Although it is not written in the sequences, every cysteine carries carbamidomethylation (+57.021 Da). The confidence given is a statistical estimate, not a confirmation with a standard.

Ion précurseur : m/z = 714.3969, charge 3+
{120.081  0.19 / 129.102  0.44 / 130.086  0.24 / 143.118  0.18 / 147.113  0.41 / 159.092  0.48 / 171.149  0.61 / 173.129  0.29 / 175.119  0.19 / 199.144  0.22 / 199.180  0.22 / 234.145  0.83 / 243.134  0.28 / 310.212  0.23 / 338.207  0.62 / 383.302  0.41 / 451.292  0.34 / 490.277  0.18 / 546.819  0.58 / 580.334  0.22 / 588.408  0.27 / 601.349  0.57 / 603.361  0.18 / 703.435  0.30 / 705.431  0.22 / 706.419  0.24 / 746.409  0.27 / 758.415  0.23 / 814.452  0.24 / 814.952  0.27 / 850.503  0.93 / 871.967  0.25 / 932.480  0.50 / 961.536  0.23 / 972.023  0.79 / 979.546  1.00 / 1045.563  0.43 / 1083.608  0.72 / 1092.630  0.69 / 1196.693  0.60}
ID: VVSIDFLLPRDDTPVIWR
Conf.: tentative, 60%
Observed mass: 2140.169 Da
What each peak is: 120.08 = immonium F | 159.09 = immonium W | 171.15 = a2 | 175.12 = y1 | 199.14 = b2 | 814.45 = y13^2 | 814.95 = y13^2 13C | 871.97 = y14^2 | 972.02 = y16^2

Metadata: Sample conditions: organism: Metallosphaera javensis; material: whole cells; treatment: none (host monoculture). Peptides were produced with trypsin as the protease. Mass spectrometer Orbitrap Exploris 480, fragmentation HCD.